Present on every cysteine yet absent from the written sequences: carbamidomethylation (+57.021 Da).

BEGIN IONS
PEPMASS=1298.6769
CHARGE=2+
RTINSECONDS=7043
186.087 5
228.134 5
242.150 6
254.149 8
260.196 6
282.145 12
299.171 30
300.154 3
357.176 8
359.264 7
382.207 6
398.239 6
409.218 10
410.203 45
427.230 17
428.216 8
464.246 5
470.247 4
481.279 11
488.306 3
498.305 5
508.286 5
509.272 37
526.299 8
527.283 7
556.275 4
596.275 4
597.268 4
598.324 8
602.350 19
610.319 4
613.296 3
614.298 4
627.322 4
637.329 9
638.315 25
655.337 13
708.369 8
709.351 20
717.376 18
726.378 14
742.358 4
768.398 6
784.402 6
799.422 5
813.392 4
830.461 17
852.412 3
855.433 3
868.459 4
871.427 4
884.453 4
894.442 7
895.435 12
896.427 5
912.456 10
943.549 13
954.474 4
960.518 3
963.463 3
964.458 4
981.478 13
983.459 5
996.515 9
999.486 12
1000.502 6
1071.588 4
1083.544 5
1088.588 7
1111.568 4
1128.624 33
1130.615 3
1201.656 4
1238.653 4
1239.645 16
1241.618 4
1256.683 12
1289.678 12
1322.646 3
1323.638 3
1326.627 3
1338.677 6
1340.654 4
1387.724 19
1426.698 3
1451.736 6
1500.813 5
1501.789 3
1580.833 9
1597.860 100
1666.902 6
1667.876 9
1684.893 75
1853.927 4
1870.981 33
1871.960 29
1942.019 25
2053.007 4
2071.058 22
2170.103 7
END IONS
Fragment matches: y2 +LK = 260.20 | y3 +V = 359.26 | y4 +E = 488.31 | y5 +N = 602.35 | y6 +D = 717.38 | y7 +L = 830.46 | y8 +L = 943.55 | y10 +GQ = 1128.62 | y11 +Q = 1256.68 | y12 +M = 1387.72 | y13 +L = 1500.81 | y14 +P = 1597.86 | y15 +S = 1684.89 | y16 +W = 1870.98 | y17 +A = 1942.02 | y18 +E = 2071.06 | y19 +V = 2170.10 | b2 +QG = 186.09 | b3 +I = 299.17 | b4 +Q = 427.23 | b5 +V = 526.30 | b6 +E = 655.34 | b7 +A = 726.38 | b8 +W = 912.46 | b9 +S = 999.49 | b12 +PLM = 1340.65 | y11-NH3 = 1239.65 | y14-NH3 = 1580.83 | y15-NH3 = 1667.88 | y16-NH3 = 1853.93 | b3-NH3 = 282.15 | b4-H2O = 409.22 | b4-NH3 = 410.20 | b5-H2O = 508.29 | b5-NH3 = 509.27 | b6-H2O = 637.33 | b6-NH3 = 638.32 | b7-H2O = 708.37 | b7-NH3 = 709.35 | b8-H2O = 894.44 | b8-NH3 = 895.44 | b9-H2O = 981.48 | b12-H2O = 1322.65 | b12-NH3 = 1323.64 | a5 = 498.31 | parent-H2O++ = 1289.68 | int QV = 228.13 | int IQ = 242.15 | int VEA = 300.15 | int QVE = 357.18 | int GIQV = 398.24 | int QVEA = 428.22
Putative IDs:
1) QGIQVEAWSPLMQGQLLDNEVLK (confidence 99%)
Formula: C115H186N30O36S
Calculated mass: 2595.3367 Da
Precursor mass error: +1.0 ppm
Cleavages seen: 19 of 22
Source protein: Glyoxal/methylglyoxal reductase (BATR1942_14645, A0ABM5M157)
Precursor neutral mass: 2595.339 Da
Residues the ladder does not order: Q1-G2, G14-Q15, L22-K23

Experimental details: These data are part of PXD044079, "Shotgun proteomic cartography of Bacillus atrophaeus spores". The material is from Bacillus atrophaeus ATCC 9372. The digest was prepared with trypsin. Data acquired on Q Exactive HF.